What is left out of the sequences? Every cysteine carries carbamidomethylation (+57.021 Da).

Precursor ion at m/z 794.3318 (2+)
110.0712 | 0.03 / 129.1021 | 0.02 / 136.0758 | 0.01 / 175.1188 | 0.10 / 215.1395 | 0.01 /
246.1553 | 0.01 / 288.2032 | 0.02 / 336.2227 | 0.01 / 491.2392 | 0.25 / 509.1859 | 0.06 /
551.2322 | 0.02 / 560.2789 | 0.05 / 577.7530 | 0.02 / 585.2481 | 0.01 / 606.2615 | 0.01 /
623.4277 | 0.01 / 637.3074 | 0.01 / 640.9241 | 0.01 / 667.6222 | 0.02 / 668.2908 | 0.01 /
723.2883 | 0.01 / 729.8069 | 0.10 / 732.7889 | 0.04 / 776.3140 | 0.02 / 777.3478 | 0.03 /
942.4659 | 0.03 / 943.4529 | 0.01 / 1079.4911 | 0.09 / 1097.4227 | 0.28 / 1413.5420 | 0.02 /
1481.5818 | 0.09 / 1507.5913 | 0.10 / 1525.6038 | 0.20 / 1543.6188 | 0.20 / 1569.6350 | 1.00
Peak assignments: 175.1188 y1 +R | 1097.4227 y10 | 491.2392 b5 | 1413.5420 b14 | 776.3140 y7-H2O
Candidate peptides: {"KSSSTSESGDSDNMR": "60%"}
Neutral mass: 1586.649 Da

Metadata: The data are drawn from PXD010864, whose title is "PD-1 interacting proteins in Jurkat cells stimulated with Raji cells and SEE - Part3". Sample: Homo sapiens. Sample details: strain: Jurkat T cells with Raji B cells; material: cell lysate; extract: Strep-Tactin affinity purification of PD-1 complexes. Protease used: trypsin. Mass spectrometer used: Orbitrap Fusion Lumos. Fragments with a clear isotope pattern were recalculated as singly charged ions.